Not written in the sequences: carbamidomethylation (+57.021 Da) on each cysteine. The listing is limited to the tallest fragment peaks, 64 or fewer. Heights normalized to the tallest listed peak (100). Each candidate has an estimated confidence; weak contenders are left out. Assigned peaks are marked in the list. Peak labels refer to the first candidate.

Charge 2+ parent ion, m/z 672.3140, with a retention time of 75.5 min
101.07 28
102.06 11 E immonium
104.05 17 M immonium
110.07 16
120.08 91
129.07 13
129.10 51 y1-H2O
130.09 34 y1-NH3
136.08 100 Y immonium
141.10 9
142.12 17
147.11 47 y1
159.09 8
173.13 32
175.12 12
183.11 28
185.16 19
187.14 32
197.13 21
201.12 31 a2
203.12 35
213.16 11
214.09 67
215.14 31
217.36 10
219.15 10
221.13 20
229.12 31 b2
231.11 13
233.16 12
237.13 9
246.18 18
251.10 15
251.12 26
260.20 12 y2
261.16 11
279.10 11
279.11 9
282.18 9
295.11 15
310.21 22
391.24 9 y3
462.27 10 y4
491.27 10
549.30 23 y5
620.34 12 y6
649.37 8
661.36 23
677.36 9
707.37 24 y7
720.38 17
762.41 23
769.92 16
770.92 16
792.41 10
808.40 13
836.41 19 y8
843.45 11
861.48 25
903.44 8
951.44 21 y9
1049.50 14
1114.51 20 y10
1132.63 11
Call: LDYDESASAMLK isolated at M+1 (90%)
Elemental formula: C57H91N13O22S; Theoretical neutral mass: 1341.6122 Da; Matched intensity: 35%; Residues the ladder does not order: L1-D2
Looks chimeric with: FM(+15.99)EQMGINMVK (2+), giving y2 246.18, b2 295.11, y4 491.27, y6 661.36, y7 792.41, y9 1049.50

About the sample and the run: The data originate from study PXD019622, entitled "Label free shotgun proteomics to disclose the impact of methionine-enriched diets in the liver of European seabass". The biological source of the sample is Dicentrarchus labrax. Recorded for this sample: material: liver; time: 85 days of feeding. Protease for the digest: trypsin. MS/MS acquired on Q Exactive.